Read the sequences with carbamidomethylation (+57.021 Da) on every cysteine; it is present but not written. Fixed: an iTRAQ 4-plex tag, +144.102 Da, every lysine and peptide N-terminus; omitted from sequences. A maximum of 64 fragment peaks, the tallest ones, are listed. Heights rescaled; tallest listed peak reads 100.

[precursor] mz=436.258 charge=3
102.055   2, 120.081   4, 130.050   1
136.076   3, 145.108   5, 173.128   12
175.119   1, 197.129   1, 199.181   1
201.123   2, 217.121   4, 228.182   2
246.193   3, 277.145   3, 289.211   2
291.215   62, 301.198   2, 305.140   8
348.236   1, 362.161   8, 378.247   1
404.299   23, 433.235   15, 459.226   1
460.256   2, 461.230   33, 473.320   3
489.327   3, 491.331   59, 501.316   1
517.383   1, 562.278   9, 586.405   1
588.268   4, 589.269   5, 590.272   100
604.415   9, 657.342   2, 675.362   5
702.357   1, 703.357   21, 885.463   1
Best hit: CGVEIISLK
Estimated probability: 99%
Modified residues: only the fixed ones; Molecular formula: C52[13C]6H103N13[15N]2O16S; Monoisotopic mass: 1305.7570 Da; Share of listed intensity explained: 89%; Bonds covered: 8 of 8; Protein: Long-chain-fatty-acid--CoA ligase 1 (Acsl1, P41216); Protein's organism: Mus musculus; Precursor neutral mass: 1305.752 Da; Order not fixed by the main ion series: none
Assigned peaks: 291.22 -> y1+, 404.30 -> y2+, 491.33 -> y3+, 604.42 -> y4+, 305.14 -> b1+, 362.16 -> b2+, 461.23 -> b3+, 590.27 -> b4+, 703.36 -> b5+, 473.32 -> y3-H2O+, 586.41 -> y4-H2O+, 885.46 -> b7-H2O+, 277.15 -> a1+, 433.24 -> a3+, 562.28 -> a4+, 675.36 -> a5+, 173.13 -> IS-CO internal, 201.12 -> IS internal, 102.06 -> imm. E, 145.11 -> whole tag

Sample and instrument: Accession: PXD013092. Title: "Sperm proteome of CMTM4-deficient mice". The sample was sourced from Mus musculus. Recorded for this sample: material: sperm; itraq mix: Cmtm4 knockout and wild type. Proteins were digested with trypsin. Instrument used: Q Exactive.